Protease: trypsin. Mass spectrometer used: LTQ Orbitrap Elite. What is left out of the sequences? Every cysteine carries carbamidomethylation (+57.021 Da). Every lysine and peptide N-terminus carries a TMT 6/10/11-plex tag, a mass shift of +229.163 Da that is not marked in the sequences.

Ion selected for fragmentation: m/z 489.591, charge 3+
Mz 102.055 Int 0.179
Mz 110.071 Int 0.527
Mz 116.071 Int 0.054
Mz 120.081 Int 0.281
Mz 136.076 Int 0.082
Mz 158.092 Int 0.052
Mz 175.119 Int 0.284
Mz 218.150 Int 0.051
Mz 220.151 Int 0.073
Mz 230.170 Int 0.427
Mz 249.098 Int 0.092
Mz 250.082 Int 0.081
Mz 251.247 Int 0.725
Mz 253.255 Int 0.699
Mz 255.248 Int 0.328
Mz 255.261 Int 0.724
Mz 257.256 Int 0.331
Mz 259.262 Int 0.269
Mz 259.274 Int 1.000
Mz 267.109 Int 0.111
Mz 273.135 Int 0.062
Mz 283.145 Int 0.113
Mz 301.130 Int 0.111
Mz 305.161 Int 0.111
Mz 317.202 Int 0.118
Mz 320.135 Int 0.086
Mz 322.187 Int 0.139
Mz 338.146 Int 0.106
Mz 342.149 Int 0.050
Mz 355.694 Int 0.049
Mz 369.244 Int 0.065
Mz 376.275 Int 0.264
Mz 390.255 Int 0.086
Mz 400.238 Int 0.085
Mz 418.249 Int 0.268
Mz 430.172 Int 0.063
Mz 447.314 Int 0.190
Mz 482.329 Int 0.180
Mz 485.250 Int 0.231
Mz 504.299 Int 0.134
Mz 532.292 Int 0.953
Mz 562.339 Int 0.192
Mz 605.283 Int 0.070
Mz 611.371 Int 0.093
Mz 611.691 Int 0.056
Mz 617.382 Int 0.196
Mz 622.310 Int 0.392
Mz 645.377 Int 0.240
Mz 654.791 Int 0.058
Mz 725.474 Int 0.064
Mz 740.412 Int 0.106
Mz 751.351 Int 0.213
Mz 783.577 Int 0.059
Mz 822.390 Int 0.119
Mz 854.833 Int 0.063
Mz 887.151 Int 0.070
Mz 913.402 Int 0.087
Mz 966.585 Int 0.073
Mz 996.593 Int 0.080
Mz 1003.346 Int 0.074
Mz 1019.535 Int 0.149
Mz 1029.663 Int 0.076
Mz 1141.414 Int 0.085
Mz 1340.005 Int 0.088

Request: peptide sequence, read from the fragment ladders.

The uncharged mass of the precursor at m/z 489.591 (3+) is 1465.751 Da.

y series, read from the C-terminus, beginning at water plus a proton (19.018):
y1 175.119: +156.101 = R
y2 322.187: +147.068 = F
y3 485.250: +163.063 = Y
y4 622.310: +137.060 = H
y5 751.351: +129.041 = E
y6 822.390: +71.039 = A
Delta mass, final y ion to intact peptide (MH+): 644.37 = a gap (residues unknown)

From a start of one proton (1.007), the b ions read from the N-terminal end:
b1 317.202: +316.195 = S with the terminal +229.16
b2 418.249: +101.047 = T
b3 532.292: +114.043 = N
b4 645.377: +113.085 = L/I

The matching sequence is STNLAEHYFR, which has a calculated mass of 1465.752 Da. Note that the steps do not separate L from I.

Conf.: 0.99
Interpreted peaks: 102.055 is immonium E, 110.071 is immonium H, 120.081 is immonium F, 136.076 is immonium Y, 158.092 is y1-NH3, 175.119 is y1, 230.170 is intact tag, 305.161 is y2-NH3, 317.202 is b1, 320.135 is internal AEH-H2O, 322.187 is y2, 338.146 is internal AEH, 390.255 is a2, 400.238 is b2-H2O, 418.249 is b2, 430.172 is internal EHY, 485.250 is y3, 504.299 is a3, 532.292 is b3, 605.283 is y4-NH3, 617.382 is a4, 622.310 is y4, 645.377 is b4, 751.351 is y5, 822.390 is y6